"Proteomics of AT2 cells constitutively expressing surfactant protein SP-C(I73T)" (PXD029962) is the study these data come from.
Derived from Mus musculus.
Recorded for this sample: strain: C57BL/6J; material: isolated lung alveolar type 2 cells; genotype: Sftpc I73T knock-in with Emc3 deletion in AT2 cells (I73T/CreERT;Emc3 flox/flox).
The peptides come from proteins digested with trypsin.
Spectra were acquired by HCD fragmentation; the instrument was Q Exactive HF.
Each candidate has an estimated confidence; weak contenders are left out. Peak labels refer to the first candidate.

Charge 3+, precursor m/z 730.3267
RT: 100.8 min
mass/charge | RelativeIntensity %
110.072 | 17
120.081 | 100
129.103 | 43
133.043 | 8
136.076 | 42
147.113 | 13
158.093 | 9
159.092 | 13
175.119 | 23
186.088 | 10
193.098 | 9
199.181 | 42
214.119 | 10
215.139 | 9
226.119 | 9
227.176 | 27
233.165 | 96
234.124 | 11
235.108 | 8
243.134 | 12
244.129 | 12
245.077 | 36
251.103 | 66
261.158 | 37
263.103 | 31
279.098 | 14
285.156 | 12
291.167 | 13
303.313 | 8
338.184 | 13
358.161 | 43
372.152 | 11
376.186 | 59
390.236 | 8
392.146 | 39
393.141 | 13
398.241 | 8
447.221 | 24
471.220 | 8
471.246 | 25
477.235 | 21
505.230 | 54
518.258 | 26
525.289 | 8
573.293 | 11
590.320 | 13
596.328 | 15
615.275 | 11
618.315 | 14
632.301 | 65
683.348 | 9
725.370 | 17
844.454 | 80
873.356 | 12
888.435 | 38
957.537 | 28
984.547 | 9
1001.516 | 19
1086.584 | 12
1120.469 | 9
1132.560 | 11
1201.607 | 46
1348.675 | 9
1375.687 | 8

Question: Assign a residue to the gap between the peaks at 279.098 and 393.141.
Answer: The interval measures 114.043 and matches asparagine (N), residue mass 114.043.

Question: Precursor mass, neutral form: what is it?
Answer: A neutral mass of 2187.958 Da follows from (m/z − 1.00728) × 3.

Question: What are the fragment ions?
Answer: 120.081 [immonium F] | 251.103 [a2] | 136.076 [immonium Y] | 888.435 [y7] | 175.119 [y1] | 477.235 [int(LYEA)] | 1001.516 [y8] | 110.072 [immonium H] | 725.370 [y6] | 596.328 [y5] | 279.098 [b2] | 393.141 [b3] | 1132.560 [y9] | 158.093 [y1-NH3] | 133.043 [immonium C(cam)] | 525.289 [y4]

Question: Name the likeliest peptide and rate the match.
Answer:
1. DYNFVNGSC(cam)MLYEANHVR | 99%